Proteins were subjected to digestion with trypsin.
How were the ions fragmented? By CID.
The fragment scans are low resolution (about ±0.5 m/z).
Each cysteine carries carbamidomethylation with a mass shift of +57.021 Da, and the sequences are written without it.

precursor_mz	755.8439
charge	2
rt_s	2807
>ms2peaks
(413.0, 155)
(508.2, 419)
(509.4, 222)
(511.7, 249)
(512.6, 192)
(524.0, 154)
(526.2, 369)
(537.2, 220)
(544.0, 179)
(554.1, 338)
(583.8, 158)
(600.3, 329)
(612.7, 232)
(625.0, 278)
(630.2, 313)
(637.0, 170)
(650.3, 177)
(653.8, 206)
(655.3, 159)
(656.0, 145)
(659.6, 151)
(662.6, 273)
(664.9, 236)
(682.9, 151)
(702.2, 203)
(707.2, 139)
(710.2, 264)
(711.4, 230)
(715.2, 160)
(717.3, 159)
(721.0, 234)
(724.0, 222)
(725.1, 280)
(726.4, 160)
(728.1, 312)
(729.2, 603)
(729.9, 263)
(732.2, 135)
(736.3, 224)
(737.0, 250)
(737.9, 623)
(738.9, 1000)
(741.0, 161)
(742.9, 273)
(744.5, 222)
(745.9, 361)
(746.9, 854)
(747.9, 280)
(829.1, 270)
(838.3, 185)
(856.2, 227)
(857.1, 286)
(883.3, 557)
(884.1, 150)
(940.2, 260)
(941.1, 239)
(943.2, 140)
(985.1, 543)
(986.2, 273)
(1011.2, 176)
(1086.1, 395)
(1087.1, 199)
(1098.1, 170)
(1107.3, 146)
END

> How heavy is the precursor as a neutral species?
With 1.00728 as the proton mass, (m/z − 1.00728) × 2 = 1509.673 Da.

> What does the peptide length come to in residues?
Residue count: 12.

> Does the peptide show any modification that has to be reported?
Yes. The peptide carries the following: cyclisation to pyroglutamate on the N-terminus.

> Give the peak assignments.
ion	m/z
y3	413.0
y5	728.1
y6	856.2
y7	985.1
y8	1086.1
y9^2+	600.3
b5	526.2
b5-18	508.2
b6-18	637.0
precursor-18^2+	746.9
y7 isotope	986.2
y8 isotope	1087.1

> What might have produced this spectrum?
(-17.03)-QAELTEQWEHEK
Confidence in the match: 99%

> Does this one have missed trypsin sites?
Missed sites: 0.

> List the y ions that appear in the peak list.
y3, y5, y6, y7, y8 and y9.